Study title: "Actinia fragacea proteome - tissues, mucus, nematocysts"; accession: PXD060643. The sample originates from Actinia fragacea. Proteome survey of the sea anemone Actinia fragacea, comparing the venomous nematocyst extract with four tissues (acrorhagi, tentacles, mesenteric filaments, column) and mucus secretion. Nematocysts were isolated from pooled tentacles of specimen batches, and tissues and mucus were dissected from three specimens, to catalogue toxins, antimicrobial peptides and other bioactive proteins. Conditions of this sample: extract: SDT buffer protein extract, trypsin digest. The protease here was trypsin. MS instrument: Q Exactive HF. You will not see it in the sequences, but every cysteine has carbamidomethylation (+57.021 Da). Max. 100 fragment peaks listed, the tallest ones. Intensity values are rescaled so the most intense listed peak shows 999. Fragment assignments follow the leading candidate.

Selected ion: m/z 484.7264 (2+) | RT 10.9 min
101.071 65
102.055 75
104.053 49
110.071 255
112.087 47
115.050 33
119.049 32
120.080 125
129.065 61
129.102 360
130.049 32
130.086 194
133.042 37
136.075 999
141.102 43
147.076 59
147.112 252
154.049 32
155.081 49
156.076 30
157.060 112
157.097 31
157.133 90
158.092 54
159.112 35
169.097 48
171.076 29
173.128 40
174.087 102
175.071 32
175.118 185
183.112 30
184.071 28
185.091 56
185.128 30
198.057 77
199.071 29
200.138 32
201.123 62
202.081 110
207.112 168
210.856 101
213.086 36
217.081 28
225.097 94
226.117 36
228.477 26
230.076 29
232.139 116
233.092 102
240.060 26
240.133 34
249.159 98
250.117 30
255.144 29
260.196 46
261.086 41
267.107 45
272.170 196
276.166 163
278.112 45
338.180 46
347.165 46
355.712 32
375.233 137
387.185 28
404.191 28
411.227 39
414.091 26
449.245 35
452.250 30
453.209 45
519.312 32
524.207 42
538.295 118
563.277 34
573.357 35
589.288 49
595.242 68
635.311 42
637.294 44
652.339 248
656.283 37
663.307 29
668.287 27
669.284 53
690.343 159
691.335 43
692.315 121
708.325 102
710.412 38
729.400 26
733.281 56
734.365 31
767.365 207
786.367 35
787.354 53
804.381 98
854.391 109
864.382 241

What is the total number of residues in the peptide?
8 residues.

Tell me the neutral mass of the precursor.
967.438 Da, i.e. (m/z − 1.00728) × 2.

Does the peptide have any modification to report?
No, none to report.

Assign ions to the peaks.
y1 175.118 | y2 276.166 | y3 375.233 | y4 538.295 | y5 652.339 | y6 767.365 | y7 854.391 | b2 202.081 | y1-NH3 158.092 | y5-NH3 635.311 | b2-H2O 184.071 | a2 174.087 | imm(R-NH3) 112.087 | imm(Y) 136.075

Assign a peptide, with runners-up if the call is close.
NSDNYVTR
Posterior probability: 0.99
Runners-up: none in contention